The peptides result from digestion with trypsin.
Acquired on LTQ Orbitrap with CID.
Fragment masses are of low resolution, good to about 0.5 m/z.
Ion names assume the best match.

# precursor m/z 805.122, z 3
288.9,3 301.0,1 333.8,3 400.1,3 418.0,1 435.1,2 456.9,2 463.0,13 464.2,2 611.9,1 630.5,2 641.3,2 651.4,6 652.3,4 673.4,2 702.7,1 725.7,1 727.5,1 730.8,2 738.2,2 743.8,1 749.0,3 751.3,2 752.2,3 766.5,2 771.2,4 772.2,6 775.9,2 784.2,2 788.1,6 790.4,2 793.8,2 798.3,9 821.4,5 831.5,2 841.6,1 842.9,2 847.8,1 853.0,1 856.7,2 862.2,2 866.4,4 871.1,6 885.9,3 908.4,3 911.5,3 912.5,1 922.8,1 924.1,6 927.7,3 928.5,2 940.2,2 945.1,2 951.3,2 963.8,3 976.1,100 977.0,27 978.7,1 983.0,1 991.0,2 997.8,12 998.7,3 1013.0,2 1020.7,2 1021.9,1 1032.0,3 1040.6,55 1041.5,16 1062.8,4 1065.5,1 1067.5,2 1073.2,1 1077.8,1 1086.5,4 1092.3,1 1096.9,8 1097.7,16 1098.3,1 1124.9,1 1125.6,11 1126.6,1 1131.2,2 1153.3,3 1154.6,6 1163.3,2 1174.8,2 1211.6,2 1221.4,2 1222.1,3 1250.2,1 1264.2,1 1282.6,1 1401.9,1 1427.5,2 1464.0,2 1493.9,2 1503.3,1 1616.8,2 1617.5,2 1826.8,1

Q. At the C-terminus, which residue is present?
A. Lysine, written K.

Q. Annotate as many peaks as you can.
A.
435.1  a4
463.0  b4
464.2  b4+i
772.2  b7
798.3  y7
821.4  y14^2
856.7  b15^2
871.1  y15^2
911.5  y8
912.5  y8+i
927.7  y16^2
963.8  b17^2
976.1  y17^2
1020.7  b18^2
1040.6  y9 or y18^2
1096.9  y19^2
1125.6  y20^2

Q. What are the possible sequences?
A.
1. YGIEPLVTLSHYEIPLTLVQK, probability 99%

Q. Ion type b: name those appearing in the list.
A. b4, b7, b15, b17 and b18.